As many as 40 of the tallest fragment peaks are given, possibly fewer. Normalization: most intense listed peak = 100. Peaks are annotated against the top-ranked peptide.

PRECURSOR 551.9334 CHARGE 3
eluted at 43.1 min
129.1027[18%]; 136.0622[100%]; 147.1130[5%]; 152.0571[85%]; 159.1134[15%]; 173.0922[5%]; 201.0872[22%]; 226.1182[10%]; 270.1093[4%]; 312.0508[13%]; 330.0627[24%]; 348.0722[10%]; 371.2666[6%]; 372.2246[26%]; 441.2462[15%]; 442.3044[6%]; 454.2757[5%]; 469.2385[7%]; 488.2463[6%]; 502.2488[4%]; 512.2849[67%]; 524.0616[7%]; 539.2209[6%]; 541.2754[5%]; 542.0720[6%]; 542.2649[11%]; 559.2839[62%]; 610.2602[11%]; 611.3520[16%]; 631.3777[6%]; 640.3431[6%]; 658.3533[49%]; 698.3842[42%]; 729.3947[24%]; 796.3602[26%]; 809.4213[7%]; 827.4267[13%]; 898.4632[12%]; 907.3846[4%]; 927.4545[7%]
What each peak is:
- y(1)-H2O+, 129.1027
- y(1)+, 147.1130
- int. TA, 173.0922
- int. AE, 201.0872
- b(2)-NH3+, 226.1182
- y(3)+, 372.2246
- y(4)-H3PO4+, 441.2462
- b(5)+, 488.2463
- y(5)-H3PO4+, 512.2849
- y(4)+, 539.2209
- b(6)-H2O+, 541.2754
- b(6)+, 559.2839
- y(5)+, 610.2602
- y(6)-H3PO4+, 611.3520
- b(7)-H2O+, 640.3431
- b(7)+, 658.3533
- y(7)-H3PO4+, 698.3842
- b(8)+, 729.3947
- y(7)+, 796.3602
- y(8)-H3PO4+, 827.4267
- y(9)-H3PO4+, 898.4632
- y(8)-H2O+, 907.3846
- b(10)-H2O+, 927.4545
Top hit: KNGSTAVAESVAS[Phospho]PQK
Est. probability: 0.99
Modified residues: phosphorylation on S13 | Chemical formula: C65H113N20O28P | Calculated monoisotopic mass: 1652.7771 Da | Precursor mass error: +0.8 ppm | Explained intensity: 59% | Bond coverage: 9 of 15 | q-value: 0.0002 | Source protein: TP53-binding protein 1 (TP53BP1, Q12888) | Protein positions: 1016-1031

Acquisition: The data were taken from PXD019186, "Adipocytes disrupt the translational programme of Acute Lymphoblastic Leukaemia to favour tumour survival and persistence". The sample analysed here came from Homo sapiens. For digestion, trypsin was used. Analysis was carried out on Q Exactive.